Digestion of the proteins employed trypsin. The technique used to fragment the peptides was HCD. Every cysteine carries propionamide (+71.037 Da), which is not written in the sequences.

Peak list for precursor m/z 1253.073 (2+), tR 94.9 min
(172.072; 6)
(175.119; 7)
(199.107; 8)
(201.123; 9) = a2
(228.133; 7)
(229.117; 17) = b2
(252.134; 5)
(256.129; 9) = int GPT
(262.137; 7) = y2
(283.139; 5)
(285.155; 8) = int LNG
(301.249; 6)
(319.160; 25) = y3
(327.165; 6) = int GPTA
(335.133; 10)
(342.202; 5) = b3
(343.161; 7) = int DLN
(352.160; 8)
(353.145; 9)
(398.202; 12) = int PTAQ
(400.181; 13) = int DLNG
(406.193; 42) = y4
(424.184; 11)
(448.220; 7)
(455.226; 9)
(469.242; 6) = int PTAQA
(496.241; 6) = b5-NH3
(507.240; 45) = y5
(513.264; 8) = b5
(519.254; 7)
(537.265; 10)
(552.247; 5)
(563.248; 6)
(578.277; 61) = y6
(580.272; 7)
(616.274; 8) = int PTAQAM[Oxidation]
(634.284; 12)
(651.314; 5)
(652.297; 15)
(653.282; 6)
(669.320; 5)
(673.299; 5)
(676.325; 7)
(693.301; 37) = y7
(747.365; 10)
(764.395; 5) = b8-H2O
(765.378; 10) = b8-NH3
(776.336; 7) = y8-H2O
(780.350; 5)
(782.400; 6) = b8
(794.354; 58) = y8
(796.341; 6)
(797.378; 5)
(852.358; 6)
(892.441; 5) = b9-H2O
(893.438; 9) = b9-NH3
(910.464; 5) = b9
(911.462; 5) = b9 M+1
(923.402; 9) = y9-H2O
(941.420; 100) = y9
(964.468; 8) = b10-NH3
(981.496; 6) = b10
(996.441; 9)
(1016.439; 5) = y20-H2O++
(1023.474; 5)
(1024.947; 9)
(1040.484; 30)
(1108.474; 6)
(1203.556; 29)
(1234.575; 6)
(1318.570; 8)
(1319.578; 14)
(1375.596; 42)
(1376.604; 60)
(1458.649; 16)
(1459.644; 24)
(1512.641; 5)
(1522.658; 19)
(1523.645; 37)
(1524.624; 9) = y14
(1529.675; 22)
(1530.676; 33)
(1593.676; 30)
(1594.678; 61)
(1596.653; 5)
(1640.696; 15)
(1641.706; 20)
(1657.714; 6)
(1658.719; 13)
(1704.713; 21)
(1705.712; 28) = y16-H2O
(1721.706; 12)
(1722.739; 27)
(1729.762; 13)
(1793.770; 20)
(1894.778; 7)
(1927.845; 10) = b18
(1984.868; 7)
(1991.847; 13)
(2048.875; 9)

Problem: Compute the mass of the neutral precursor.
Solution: Subtract 1.00728 from the m/z and multiply the result by 2: 2504.131 Da.

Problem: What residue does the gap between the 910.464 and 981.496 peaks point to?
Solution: They sit 71.032 apart, and that matches alanine (A) (residue mass 71.037).

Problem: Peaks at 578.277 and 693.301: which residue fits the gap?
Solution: Peak-to-peak difference 115.024; matches aspartate (D), residue mass 115.027.

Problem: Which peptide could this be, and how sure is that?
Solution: IDLNGPTAQAM[Oxidation]GDYTFTDATSGDK, fairly high

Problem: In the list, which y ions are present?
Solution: y2, y3, y4, y5, y6, y7, y8, y9 and y14.